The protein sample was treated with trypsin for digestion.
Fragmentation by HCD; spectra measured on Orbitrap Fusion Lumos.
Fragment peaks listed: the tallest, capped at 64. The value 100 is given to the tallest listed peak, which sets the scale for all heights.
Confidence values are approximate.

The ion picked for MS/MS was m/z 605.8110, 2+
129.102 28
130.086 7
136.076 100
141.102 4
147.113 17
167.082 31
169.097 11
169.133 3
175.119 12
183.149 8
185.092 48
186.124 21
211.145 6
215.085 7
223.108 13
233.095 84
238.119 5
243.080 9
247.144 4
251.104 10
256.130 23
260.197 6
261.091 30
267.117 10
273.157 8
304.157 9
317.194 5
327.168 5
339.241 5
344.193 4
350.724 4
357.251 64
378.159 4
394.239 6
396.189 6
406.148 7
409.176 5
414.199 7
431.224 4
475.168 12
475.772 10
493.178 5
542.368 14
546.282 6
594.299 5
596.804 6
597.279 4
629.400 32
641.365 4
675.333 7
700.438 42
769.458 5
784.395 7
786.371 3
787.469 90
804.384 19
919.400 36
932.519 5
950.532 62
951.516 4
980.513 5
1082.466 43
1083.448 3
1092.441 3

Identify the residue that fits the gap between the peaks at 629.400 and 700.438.
The gap comes to 71.038. The residue that fits is alanine (A), residue mass 71.037.

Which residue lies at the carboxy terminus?
Lysine, symbol K.

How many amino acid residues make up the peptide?
Length: 10 residues.

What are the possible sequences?
EMYSASK(+57.02)PLK
Chance of being right: 0.90
Lower-ranked matches: none in contention

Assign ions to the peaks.
- Imm-Y, 136.076
- y7, 787.469
- a2, 233.095
- y3, 357.251
- y8, 950.532
- y6, 700.438
- y5, 629.400
- b2, 261.091
- y1-H2O, 129.102
- y1, 147.113
- y4, 542.368
- int(YS-CO), 223.108
- y8²⁺, 475.772
- int(YS), 251.104
- b2-H2O, 243.080
- int(SK(+57.02)), 273.157
- int(PL-CO), 183.149
- y1-NH3, 130.086
- b3-H2O, 406.148
- y7²⁺, 394.239
- prec-H2O²⁺, 596.804
- y2, 260.197
- int(PL), 211.145
- b4-H2O, 493.178
- y7-H2O, 769.458
- y3-H2O, 339.241
- y8-H2O, 932.519
- int(YSAS), 409.176
- int(SASK(+57.02)), 431.224
- y6²⁺, 350.724
- int(ASK(+57.02)), 344.193

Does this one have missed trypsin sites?
Zero missed sites.

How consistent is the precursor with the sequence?
Theory gives m/z 605.8105; the error is then +0.9 ppm.

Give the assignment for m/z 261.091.
The signal at m/z 261.091 is annotated b2: the first 2 residues (EM), charge 1+.